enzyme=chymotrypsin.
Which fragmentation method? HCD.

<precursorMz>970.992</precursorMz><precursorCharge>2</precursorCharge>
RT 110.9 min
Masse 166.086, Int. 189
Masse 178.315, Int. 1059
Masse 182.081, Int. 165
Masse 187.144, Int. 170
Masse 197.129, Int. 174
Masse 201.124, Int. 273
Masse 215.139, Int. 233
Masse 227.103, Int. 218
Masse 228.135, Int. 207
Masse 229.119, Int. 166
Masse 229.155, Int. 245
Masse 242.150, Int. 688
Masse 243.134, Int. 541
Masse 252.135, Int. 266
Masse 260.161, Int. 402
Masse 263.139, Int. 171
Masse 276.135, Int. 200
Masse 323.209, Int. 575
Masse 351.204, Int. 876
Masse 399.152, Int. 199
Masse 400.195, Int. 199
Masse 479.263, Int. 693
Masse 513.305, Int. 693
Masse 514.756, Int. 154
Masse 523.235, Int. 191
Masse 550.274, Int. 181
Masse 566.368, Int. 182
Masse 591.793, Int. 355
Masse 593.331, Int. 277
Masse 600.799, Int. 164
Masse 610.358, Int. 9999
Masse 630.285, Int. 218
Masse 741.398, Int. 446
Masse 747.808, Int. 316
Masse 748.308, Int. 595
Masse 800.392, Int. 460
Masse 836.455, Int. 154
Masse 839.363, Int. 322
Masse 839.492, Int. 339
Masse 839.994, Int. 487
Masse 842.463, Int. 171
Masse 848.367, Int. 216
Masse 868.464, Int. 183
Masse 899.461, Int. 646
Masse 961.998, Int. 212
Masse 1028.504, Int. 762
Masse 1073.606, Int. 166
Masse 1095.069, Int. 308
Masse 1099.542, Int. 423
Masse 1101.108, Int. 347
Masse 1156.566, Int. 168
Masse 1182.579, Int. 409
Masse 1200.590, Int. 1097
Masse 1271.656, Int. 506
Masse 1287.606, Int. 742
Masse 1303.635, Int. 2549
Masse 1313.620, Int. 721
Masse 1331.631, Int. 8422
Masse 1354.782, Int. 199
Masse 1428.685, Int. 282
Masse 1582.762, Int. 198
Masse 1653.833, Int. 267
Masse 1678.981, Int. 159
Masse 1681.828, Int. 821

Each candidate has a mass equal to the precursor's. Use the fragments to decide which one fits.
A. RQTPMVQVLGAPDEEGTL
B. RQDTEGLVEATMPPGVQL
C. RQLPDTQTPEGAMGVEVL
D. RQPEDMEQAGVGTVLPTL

RQDTEGLVEATMPPGVQL, option B. Tally of matched b and y ions: 0 for A, 18 for B, 1 for C and 0 for D.

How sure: confident
Fragment matches:
| m/z | ion |
|---|---|
| 201.124 | internal-VE-CO |
| 228.135 | internal-VQ |
| 229.119 | internal-VE |
| 242.150 | y2-H2O |
| 243.134 | y2-NH3 |
| 252.135 | internal-PPG |
| 260.161 | y2 |
| 351.204 | internal-PPGV |
| 400.195 | b3 |
| 479.263 | internal-PPGVQ |
| 513.305 | y5 |
| 514.756 | b9(2+) |
| 550.274 | b10(2+) |
| 591.793 | b11-H2O(2+) |
| 593.331 | y6-NH3 |
| 600.799 | b11(2+) |
| 610.358 | y6 |
| 630.285 | b5 |
| 741.398 | y7 |
| 800.392 | b7 |
| 899.461 | b8 |
| 961.998 | p-H2O(2+) |
| 1028.504 | b9 |
| 1099.542 | b10 |
| 1182.579 | b11-H2O |
| 1200.590 | b11 |
| 1303.635 | a12 |
| 1313.620 | b12-H2O |
| 1331.631 | b12 |
| 1428.685 | b13 |
| 1582.762 | b15 |
| 1653.833 | a16 |
| 1681.828 | b16 |